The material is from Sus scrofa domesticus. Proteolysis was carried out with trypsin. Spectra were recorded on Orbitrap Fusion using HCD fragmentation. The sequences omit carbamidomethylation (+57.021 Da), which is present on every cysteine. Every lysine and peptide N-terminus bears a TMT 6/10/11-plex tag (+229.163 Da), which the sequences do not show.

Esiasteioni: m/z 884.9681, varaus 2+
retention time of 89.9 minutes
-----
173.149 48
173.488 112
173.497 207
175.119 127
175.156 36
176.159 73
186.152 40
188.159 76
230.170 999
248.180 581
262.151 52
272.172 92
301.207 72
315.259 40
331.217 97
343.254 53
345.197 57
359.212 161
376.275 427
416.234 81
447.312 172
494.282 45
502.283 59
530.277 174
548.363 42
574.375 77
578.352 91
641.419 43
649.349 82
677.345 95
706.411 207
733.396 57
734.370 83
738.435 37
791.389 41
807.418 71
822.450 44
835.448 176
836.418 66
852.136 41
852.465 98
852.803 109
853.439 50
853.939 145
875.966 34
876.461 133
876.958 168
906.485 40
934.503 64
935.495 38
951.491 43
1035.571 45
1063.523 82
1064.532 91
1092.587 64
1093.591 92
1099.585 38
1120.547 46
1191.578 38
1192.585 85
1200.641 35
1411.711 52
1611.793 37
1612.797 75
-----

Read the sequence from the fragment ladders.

Precursor m/z 884.9681, charge 2+, neutral mass 1767.922 Da.

y series, read from the C-terminus, starting from water plus a proton (19.018):
y1 376.275: +357.257 = K(+229.16)
y2 447.312: +71.037 = A
y3 578.352: +131.040 = M
y 706.411: +128.059 = a gap that fits Q, or A + G (order open)
y 835.448: +129.037 = E
y 1035.571: +200.123 = a gap that fits L/I + S, or T + V (order open)
y 1092.587: +57.016 = G
Remaining mass between the last y ion and MH+: 676.34 = a stretch of undetermined residues

The b-ion series, read from the N-terminus, with a start of 1.007 (one proton):
b1 359.212: +358.205 = E with the terminal +229.16
b2 416.234: +57.022 = G
b3 530.277: +114.043 = N
b4 677.345: +147.068 = F
b5 734.370: +57.025 = G
b 1063.523: +329.153 = a stretch of undetermined residues
b 1120.547: +57.024 = G
b 1191.578: +71.031 = A
Beyond the last b ion, up to the whole peptide (MH+, less water): 559.34 = a stretch of undetermined residues

These steps get as far as EGNFG[200.123]EGAMAK, leaving the gaps open.

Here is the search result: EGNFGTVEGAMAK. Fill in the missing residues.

Gap 200.123 -> TV (200.116)
Its calculated mass is 1767.923 Da, and the precursor gives 1767.922.

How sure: 0.99
Ions assigned: 230.170: intact tag | 331.217: a1 | 359.212: b1 | 376.275: y1 | 416.234: b2 | 447.312: y2 | 502.283: a3 | 530.277: b3 | 578.352: y3 | 649.349: a4 | 677.345: b4 | 706.411: y5 | 734.370: b5 | 835.448: y6 | 875.966: p-H2O(2+) | 876.461: p-NH3(2+) | 876.958: p-NH3(2+) iso1 | 1035.571: y8 | 1063.523: b8 | 1064.532: b8 iso1 | 1092.587: y9 | 1120.547: b9 | 1191.578: b10